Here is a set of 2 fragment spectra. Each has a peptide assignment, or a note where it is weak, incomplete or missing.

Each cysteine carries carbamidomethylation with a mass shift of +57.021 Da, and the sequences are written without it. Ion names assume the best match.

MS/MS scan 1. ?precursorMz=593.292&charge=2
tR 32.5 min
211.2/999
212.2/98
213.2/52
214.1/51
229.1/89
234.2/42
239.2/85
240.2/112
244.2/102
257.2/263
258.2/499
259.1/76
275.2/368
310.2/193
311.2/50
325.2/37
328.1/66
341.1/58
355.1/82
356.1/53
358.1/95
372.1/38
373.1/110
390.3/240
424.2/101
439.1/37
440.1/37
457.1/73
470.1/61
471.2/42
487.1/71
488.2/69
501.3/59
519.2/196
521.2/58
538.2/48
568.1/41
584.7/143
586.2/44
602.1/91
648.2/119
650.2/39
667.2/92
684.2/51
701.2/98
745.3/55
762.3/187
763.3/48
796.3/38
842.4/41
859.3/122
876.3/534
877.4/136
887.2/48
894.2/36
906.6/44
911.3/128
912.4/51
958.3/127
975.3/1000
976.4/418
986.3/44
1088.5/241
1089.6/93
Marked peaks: 211.2 b2, 257.2 y2-H2O, 258.2 y2-NH3, 275.2 y2, 310.2 b3, 372.1 y3-H2O, 390.3 y3, 424.2 b4, 501.3 y4-H2O, 519.2 y4, 521.2 b5-NH3, 538.2 b5, 648.2 y5, 650.2 b6-NH3, 667.2 b6, 745.3 y6-NH3, 762.3 y6, 763.3 y6 isotope, 796.3 b7, 859.3 y7-NH3, 876.3 y7, 877.4 y7 isotope, 894.2 b8-NH3, 911.3 b8, 912.4 b8 isotope, 958.3 y8-NH3, 975.3 y8, 976.4 y8 isotope, 1088.5 y9, 1089.6 y9 isotope
Potential peptides: {"PIVNNEEDQK": "almost certain"}
Modifications: none
Residues the ladder does not order: Q9-K10

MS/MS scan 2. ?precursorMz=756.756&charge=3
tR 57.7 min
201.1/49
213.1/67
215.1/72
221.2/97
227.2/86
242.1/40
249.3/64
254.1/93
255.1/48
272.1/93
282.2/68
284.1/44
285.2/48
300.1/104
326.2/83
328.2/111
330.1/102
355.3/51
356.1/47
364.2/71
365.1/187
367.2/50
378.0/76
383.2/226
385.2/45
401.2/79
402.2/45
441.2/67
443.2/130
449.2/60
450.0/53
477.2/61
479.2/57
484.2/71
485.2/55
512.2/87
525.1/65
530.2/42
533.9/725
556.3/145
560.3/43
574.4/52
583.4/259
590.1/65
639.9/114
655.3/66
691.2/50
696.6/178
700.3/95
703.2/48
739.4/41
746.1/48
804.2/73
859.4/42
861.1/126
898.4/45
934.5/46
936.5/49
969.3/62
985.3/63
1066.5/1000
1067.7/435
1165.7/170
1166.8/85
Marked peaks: 254.1 y2-H2O, 272.1 y2, 282.2 b3-H2O, 300.1 b3, 367.2 y3-H2O, 383.2 b4-H2O or y10-H2O+++, 385.2 y3, 401.2 b4, 484.2 y4, 530.2 b5-H2O, 533.9 y9++, 583.4 y10++, 639.9 y11++, 696.6 y12++, 700.3 y6, 746.1 y13++, 859.4 b8-H2O, 861.1 y15++, 898.4 y7, 934.5 y16++, 1066.5 y9, 1067.7 y9 isotope, 1165.7 y10, 1166.8 y10 isotope
Potential peptides: {"EGLTFDDVLLVPAK[Butyryl]SEVLPR": "about even"}

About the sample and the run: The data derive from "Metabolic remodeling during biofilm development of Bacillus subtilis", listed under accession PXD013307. Species sampled: Bacillus subtilis subsp. subtilis NCIB 3610 = ATCC 6051 = DSM 10. Conditions of this sample: strain: NCIB 3610; material: pellicle biofilm cells; time: 28 h. Protease: trypsin. The data were collected using HCD fragmentation. Expect fragment mass errors of up to 0.5 m/z.